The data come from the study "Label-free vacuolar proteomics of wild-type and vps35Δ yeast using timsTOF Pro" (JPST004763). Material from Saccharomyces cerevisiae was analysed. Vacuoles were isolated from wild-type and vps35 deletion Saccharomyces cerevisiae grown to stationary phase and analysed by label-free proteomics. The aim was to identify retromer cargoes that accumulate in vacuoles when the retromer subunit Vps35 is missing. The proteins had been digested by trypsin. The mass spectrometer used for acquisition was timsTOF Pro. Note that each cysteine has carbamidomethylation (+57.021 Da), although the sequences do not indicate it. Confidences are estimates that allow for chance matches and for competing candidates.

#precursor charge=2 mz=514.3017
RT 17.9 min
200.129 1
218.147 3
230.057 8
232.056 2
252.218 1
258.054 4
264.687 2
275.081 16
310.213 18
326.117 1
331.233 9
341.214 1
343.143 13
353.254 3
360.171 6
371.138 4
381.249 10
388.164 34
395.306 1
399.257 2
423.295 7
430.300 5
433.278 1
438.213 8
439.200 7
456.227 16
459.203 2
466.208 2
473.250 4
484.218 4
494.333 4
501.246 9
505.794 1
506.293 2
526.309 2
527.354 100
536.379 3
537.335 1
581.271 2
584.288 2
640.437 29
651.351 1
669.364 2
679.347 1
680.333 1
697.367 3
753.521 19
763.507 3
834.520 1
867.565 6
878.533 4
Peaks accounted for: y2 at 218.15, b2-17 at 258.05, b2 at 275.08, internal IPV at 310.21, y3 at 331.23, internal NLI at 341.21, a3 at 360.17, b3-17 at 371.14, internal PVIA at 381.25, b3 at 388.16, internal LIPV at 423.30, y4 at 430.30, a4 at 473.25, b4-17 at 484.22, b4 at 501.25, y5 at 527.35, b5-17 at 581.27, y6 at 640.44, b6 at 697.37, y7 at 753.52, y8 at 867.57
First choice: CNLIPVIAK
P(correct): 99%
Modified residues: only the fixed ones
Precursor mass error: -0.7 ppm
Protein match: Cell division control protein 3 (CDC3, P32457)
Protein positions: 279-287
Observed mass: 1026.589 Da
Order not shown by the fragments: A8-K9